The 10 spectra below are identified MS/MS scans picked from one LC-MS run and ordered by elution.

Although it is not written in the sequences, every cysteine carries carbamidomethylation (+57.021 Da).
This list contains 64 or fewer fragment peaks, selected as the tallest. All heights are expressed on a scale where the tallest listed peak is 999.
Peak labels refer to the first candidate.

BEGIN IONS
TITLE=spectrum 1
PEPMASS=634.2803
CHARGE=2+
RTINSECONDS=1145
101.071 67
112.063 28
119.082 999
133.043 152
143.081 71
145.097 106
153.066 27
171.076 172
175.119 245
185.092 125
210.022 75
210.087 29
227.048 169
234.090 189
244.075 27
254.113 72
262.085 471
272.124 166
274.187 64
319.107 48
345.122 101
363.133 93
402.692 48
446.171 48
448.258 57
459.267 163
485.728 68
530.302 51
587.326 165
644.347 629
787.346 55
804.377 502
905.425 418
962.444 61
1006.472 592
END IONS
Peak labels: 175.119 [y1], 274.187 [y2], 459.267 [y4], 530.302 [y5], 587.326 [y6], 644.347 [y7], 804.377 [y8], 402.692 [y8++], 905.425 [y9], 1006.472 [y10], 262.085 [b2], 363.133 [b3], 787.346 [y8-NH3], 244.075 [b2-H2O], 345.122 [b3-H2O], 446.171 [b4-H2O], 234.090 [a2], 319.107 [int. TCG], 101.071 [Q immonium], 133.043 [C(cam) immonium]
First choice: TCTTCGGAGQVR - 99%
Formula: C47H82N18O19S2
Mass error: +1.2 ppm
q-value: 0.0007
Taxon: Synechococcus sp.
Cleavage: one end was not made by the enzyme
Residues the ladder does not order: T1-C2, G9-Q10

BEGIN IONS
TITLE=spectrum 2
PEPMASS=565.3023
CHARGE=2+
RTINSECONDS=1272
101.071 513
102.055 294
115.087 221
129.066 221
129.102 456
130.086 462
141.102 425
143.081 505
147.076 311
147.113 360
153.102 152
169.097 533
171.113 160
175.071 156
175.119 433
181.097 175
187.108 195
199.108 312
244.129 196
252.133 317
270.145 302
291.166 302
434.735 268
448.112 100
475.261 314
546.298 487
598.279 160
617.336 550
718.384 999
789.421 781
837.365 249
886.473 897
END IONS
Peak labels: 175.119 [y1], 475.261 [y4], 546.298 [y5], 617.336 [y6], 718.384 [y7], 789.421 [y8], 886.473 [y9], 143.081 [b2], 244.129 [b3], 434.735 [y9-H2O++], 115.087 [a2], 141.102 [int. PA-CO], 169.097 [int. PA], 171.113 [int. TP-CO], 181.097 [int. TP-H2O], 199.108 [int. TP], 252.133 [int. ATP-H2O], 270.145 [int. ATP], 101.071 [Q immonium]
First choice: AATPATAAATQR - 99%
Formula: C46H80N16O17
Mass error: +1.2 ppm
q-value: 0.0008
Taxon: Synechococcus elongatus
Cleavage: one end was not made by the enzyme
Residues the ladder does not order: A9-Q11

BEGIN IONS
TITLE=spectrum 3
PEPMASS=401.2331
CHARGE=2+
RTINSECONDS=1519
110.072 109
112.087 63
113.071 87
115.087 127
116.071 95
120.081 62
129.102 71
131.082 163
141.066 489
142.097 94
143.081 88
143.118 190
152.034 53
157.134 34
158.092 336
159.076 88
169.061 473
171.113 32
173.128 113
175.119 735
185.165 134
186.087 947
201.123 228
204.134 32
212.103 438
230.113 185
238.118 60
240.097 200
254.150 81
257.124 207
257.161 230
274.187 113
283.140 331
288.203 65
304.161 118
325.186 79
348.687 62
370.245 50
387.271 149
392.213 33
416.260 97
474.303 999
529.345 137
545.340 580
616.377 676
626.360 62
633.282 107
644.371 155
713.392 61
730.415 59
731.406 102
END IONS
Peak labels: 175.119 [y1], 274.187 [y2], 387.271 [y3], 474.303 [y4], 545.340 [y5], 616.377 [y6], 730.415 [y7], 186.087 [b2], 257.124 [b3], 257.161 [y2-NH3], 370.245 [y3-NH3], 713.392 [y7-NH3], 169.061 [b2-NH3], 240.097 [b3-NH3], 158.092 [a2], 115.087 [int. AA-CO], 131.082 [int. AS-CO], 141.066 [int. AS-H2O], 143.081 [int. AA], 159.076 [int. AS], 173.128 [int. SL-CO], 201.123 [int. SL], 212.103 [int. AAS-H2O], 230.113 [int. AAS], 112.087 [R-NH3 immonium]
First choice: ANAASLVR - 99%
Formula: C33H60N12O11
Mass error: +1.5 ppm
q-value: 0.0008
Taxon: Synechococcus elongatus
Cleavage: one end was not made by the enzyme
Residues the ladder does not order: none

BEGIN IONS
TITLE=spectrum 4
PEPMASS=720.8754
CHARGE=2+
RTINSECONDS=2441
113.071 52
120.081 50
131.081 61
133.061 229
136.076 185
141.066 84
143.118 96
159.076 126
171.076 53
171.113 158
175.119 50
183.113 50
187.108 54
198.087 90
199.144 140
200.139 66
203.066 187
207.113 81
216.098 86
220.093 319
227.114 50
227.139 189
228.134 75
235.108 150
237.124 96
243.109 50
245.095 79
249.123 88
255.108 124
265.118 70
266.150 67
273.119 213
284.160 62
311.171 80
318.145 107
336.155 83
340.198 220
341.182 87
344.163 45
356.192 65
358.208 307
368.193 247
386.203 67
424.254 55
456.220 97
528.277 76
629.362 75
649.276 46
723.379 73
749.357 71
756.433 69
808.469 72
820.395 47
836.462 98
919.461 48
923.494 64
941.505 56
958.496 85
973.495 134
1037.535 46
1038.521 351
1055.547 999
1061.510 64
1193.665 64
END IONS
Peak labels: 133.061 [y1], 220.093 [y2], 756.433 [y7], 958.496 [y9], 1055.547 [y10], 528.277 [y10++], 159.076 [b2], 216.098 [b3], 273.119 [b4], 386.203 [b5], 203.066 [y2-NH3], 1037.535 [y10-H2O], 1038.521 [y10-NH3], 141.066 [b2-H2O], 198.087 [b3-H2O], 255.108 [b4-H2O], 368.193 [b5-H2O], 131.081 [a2], 358.208 [a5], 143.118 [int. GL-CO], 171.113 [int. GL], 228.134 [int. GGL], 456.220 [int. PSDR]
First choice: GTGGLPSDRPIGISN - 99%
Formula: C60H101N19O22
Mass error: -0.4 ppm
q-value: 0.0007
Taxon: Synechococcus elongatus
Cleavage: one end was not made by the enzyme
Residues the ladder does not order: G1-T2, S7-D8, R9-I13

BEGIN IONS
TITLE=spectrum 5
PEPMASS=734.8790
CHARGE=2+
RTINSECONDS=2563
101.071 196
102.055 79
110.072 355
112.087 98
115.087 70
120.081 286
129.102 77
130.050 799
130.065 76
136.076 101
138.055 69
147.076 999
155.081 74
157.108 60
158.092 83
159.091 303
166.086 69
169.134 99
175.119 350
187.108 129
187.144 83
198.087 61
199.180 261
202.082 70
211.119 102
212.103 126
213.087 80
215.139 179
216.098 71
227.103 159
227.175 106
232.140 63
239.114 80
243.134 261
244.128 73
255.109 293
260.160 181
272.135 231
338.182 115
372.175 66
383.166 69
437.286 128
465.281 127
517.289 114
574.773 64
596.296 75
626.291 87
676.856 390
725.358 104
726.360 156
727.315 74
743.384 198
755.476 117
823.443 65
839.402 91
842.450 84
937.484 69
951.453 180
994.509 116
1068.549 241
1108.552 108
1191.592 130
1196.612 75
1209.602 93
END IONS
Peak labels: 175.119 [y1], 232.140 [y2], 517.289 [y4], 743.384 [y6], 842.450 [y7], 1068.549 [y9], 1196.612 [y10], 676.856 [y11++], 272.135 [b2], 626.291 [b5], 725.358 [b6], 951.453 [b8], 157.108 [y1-H2O], 158.092 [y1-NH3], 726.360 [y6-NH3], 255.109 [b2-NH3], 383.166 [b3-NH3], 101.071 [Q immonium], 102.055 [E immonium], 112.087 [R-NH3 immonium], 159.091 [W immonium]
First choice: DRQPEVPEWVGR at M+1 - 90%
Formula: C64H98N20O20
Taxon: Synechococcus elongatus
Residues the ladder does not order: P4-E5, P7-E8, W9-V10

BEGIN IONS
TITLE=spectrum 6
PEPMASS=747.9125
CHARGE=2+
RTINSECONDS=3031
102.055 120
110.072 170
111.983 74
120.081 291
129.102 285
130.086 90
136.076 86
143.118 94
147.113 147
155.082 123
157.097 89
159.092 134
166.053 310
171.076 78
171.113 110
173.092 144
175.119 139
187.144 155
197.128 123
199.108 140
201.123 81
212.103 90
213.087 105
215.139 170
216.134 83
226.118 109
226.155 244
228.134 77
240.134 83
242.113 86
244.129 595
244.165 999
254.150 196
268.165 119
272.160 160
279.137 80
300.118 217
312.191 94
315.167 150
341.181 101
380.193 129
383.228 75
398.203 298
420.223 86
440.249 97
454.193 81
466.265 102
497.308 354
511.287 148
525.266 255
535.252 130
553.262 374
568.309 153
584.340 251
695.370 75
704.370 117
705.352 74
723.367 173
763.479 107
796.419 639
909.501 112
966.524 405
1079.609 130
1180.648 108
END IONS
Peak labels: 147.113 [y1], 244.165 [y2], 497.308 [y5], 584.340 [y6], 796.419 [y8], 909.501 [y9], 966.524 [y10], 1079.609 [y11], 1180.648 [y12], 244.129 [b3], 315.167 [b4], 129.102 [y1-H2O], 130.086 [y1-NH3], 226.155 [y2-H2O], 383.228 [y4-NH3], 226.118 [b3-H2O], 398.203 [b5-H2O], 511.287 [b6-H2O], 568.309 [b7-H2O], 216.134 [a3], 143.118 [int. VA-CO], 155.082 [int. PG], 157.097 [int. GV], 171.113 [int. VA], 173.092 [int. AT], 187.144 [int. TL-CO], 197.128 [int. VP], 213.087 [int. PD], 215.139 [int. TL], 228.134 [int. GVA], 242.113 [int. SPG], 254.150 [int. PGV], 268.165 [int. GLP], 272.160 [int. VAT], 300.118 [int. PDS], 341.181 [int. SPGV], 454.193 [int. PDSPG], 553.262 [int. PDSPGV]
First choice: SGVATLGLPDSPGVPK - 99%
Formula: C66H111N17O22
Mass error: +1.0 ppm
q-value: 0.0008
Cleavage: one end was not made by the enzyme
Residues the ladder does not order: S1-V3, P9-D10, P12-V14

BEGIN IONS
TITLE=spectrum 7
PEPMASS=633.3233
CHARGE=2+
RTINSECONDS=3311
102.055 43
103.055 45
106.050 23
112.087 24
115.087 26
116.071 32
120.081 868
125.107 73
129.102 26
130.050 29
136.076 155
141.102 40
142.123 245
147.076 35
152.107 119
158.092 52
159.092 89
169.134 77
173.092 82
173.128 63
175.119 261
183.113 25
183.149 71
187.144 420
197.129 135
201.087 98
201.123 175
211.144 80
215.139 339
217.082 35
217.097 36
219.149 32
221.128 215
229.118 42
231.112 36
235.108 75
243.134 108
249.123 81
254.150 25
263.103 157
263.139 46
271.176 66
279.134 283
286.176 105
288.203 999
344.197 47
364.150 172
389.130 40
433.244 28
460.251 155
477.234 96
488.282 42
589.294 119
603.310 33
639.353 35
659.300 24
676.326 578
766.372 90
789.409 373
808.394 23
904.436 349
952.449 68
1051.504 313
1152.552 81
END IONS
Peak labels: 175.119 [y1], 288.203 [y2], 460.251 [y4], 589.294 [y5], 676.326 [y6], 789.409 [y7], 904.436 [y8], 1051.504 [y9], 1152.552 [y10], 215.139 [b2], 477.234 [b4], 158.092 [y1-NH3], 271.176 [y2-NH3], 659.300 [y6-NH3], 197.129 [b2-H2O], 344.197 [b3-H2O], 187.144 [a2], 173.128 [int. IS-CO], 183.113 [int. IS-H2O], 201.123 [int. IS], 217.082 [int. SE], 221.128 [int. TF-CO], 229.118 [int. DI], 231.112 [int. TF-H2O], 235.108 [int. FD-CO], 249.123 [int. TF], 263.103 [int. FD], 364.150 [int. TFD], 389.130 [int. SEGD], 102.055 [E immonium], 112.087 [R-NH3 immonium], 120.081 [F immonium]
First choice: LTFDISEGDLR - 99%
Formula: C55H88N14O20
Mass error: +1.7 ppm
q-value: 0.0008
Taxon: Synechococcus elongatus
Cleavage: one end was not made by the enzyme
Residues the ladder does not order: G8-D9

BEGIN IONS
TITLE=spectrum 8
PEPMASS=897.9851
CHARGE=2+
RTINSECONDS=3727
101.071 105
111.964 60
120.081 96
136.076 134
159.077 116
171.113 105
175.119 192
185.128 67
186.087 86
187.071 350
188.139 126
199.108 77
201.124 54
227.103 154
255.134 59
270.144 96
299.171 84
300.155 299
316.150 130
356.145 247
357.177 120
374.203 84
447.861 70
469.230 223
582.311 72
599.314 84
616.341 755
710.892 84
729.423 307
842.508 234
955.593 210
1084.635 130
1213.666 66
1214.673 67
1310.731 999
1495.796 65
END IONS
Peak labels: 175.119 [y1], 616.341 [y6], 729.423 [y7], 842.508 [y8], 955.593 [y9], 1084.635 [y10], 1310.731 [y12], 187.071 [b2], 300.155 [b3], 357.177 [b4], 599.314 [y6-NH3], 710.892 [y13-H2O++], 159.077 [a2], 171.113 [int. LG], 185.128 [int. AL], 186.087 [int. GQ], 199.108 [int. PE-CO], 227.103 [int. PE], 299.171 [int. LGQ], 356.145 [int. PEE], 469.230 [int. PEEL], 582.311 [int. PEELI], 101.071 [Q immonium]
First choice: DALGQPEELIIPSSVAR - 99%
Formula: C78H131N21O27
Mass error: +1.8 ppm
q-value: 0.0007
Taxon: Synechococcus elongatus
Cleavage: one end was not made by the enzyme
Residues the ladder does not order: D1-A2, P6-E7, P12-A16

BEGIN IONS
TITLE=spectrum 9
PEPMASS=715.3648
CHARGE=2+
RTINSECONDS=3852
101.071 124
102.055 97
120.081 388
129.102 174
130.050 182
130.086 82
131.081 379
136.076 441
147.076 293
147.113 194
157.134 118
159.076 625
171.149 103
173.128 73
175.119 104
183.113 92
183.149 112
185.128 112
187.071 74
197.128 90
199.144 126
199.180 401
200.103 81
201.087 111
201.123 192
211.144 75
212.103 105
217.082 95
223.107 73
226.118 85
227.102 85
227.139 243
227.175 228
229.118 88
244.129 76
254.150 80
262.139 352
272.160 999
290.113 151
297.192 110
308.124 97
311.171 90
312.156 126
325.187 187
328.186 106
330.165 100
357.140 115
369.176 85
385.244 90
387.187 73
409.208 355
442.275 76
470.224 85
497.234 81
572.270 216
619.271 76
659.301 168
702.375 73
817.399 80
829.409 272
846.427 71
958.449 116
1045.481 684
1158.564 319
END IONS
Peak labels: 147.113 [y1], 262.139 [y2], 409.208 [y3], 572.270 [y4], 659.301 [y5], 829.409 [y7], 958.449 [y8], 1045.481 [y9], 1158.564 [y10], 159.076 [b2], 272.160 [b3], 385.244 [b4], 129.102 [y1-H2O], 130.086 [y1-NH3], 244.129 [y2-H2O], 254.150 [b3-H2O], 131.081 [a2], 157.134 [int. AI-CO], 173.128 [int. IS-CO], 183.113 [int. IS-H2O], 185.128 [int. AI], 199.180 [int. II-CO], 201.123 [int. IS], 217.082 [int. SE], 227.175 [int. II], 290.113 [int. GSY-H2O], 308.124 [int. GSY], 312.156 [int. ISE-H2O], 330.165 [int. ISE], 387.187 [int. SELG], 102.055 [E immonium], 120.081 [F immonium], 136.076 [Y immonium]
First choice: SAIISELGSYFDK - 99%
Formula: C65H100N14O22
Mass error: +1.0 ppm
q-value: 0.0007
Cleavage: one end was not made by the enzyme
Residues the ladder does not order: S1-A2, L7-G8

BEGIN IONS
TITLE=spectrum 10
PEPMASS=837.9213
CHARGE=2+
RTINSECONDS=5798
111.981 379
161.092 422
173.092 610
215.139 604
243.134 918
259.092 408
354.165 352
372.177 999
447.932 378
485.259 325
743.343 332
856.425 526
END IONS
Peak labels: 161.092 [y2], 243.134 [b2], 372.177 [b3], 485.259 [b4], 743.343 [b6], 856.425 [b7], 354.165 [b3-H2O], 215.139 [a2], 173.092 [int. TA], 259.092 [int. EE]
First choice: IEELEELISDLETAA - 90%
Formula: C72H119N15O30
Mass error: +2.0 ppm
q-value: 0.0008
Taxon: Synechococcus elongatus
Cleavage: one end was not made by the enzyme
Residues the ladder does not order: I1-E2, I8-T13

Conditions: Sample organism: Synechococcus elongatus PCC 7942 = FACHB-805. Sample details: strain: PCC 7942; material: isolated thylakoid membranes; genotype: wild type; medium: BG11; treatment: growth light (40 µmol photons m-2 s-1); time: 14 days. Digestion of the proteins employed trypsin. Instrument = Q Exactive.